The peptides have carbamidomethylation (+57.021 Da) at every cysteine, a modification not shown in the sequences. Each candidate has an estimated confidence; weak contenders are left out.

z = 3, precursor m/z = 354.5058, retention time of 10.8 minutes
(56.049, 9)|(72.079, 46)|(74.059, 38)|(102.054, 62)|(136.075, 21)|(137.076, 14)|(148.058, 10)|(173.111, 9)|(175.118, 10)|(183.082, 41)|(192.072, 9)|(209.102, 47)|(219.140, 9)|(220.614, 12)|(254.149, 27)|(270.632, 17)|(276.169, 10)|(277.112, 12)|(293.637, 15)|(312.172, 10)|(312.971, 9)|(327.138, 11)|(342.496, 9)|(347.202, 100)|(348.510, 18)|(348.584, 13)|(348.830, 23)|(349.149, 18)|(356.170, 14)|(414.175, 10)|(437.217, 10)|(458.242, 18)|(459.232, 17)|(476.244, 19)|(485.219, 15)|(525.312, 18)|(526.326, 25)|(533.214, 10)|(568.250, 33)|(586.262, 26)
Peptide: AHFETEATR - near certain
Elemental formula: C45H68N14O16
Calculated mass: 1060.4938 Da
Explained intensity: 52%
Backbone bonds with an ion: 7 of 8
Observed mass: 1060.496 Da
Residues the ladder does not order: A1-H2
Annotated peaks: 347.202 = y(3) | 102.054 = imm. E | 209.102 = b(2) | 74.059 = imm. T | 568.250 = b(5)-H2O | 586.262 = b(5) | 348.830 = prec-NH3(3+) | 476.244 = y(4) | 349.149 = b(6)-H2O(2+) | 485.219 = b(4) | 293.637 = b(5)(2+) | 356.170 = b(3) | 414.175 = internal HFE | 276.169 = y(2) | 175.118 = y(1)

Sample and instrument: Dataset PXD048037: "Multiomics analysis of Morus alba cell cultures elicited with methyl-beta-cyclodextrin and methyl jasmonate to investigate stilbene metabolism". Organism(s): Morus alba. Experimental condition: material: suspension culture cells; extract: total protein, phenol extraction, tryptic digest. Protein digestion was performed with trypsin. Which instrument and fragmentation? 6550 iFunnel Q-TOF LC/MS and CID.